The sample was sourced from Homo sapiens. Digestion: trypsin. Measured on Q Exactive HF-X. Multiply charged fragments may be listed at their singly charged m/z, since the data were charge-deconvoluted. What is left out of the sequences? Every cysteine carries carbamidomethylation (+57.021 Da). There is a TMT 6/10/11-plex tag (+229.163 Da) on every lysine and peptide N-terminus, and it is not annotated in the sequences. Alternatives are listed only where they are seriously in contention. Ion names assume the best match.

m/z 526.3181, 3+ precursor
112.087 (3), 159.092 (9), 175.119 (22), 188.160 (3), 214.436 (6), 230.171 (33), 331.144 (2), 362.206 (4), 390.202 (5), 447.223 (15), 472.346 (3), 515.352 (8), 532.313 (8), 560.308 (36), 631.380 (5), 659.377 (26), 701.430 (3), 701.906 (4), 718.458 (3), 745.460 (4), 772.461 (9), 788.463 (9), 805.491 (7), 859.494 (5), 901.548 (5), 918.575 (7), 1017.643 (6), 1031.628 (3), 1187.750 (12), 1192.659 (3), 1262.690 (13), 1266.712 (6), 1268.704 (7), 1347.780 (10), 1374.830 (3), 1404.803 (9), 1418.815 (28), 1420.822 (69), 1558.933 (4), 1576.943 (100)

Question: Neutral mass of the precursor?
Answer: The calculation (m/z − 1.00728) × 3 returns 1575.932 Da.

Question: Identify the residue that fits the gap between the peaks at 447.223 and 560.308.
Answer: Subtraction gives 113.085, which matches the residue mass of leucine or isoleucine (L/I) (113.084).

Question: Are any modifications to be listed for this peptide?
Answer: Modifications to report: none.

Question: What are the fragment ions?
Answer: Imm-R-NH3 112.09; Imm-W 159.09; y1 175.12; intact tag 230.17; a1 362.21; b1 390.20; b2 447.22; y2-NH3 515.35; a3 532.31; b3 560.31; a4 631.38; b4 659.38; y3-NH3 701.43; y3 718.46; b5 772.46; y4-NH3 788.46; y4 805.49; b6 859.49; y5-NH3 901.55; y5 918.58; y6 1017.64; y8 1187.75; prec 1576.94

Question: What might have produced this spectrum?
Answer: CGLVLSWKR
Reliability: 0.99

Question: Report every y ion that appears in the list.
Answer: y1, y3, y4, y5, y6 and y8.

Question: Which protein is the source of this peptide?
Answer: RNA-binding protein 25 (RBM25, P49756), residues 110 to 118.

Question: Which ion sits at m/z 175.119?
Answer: Ion y1 is the peak at m/z 175.119: the last residue (R), charge 1+.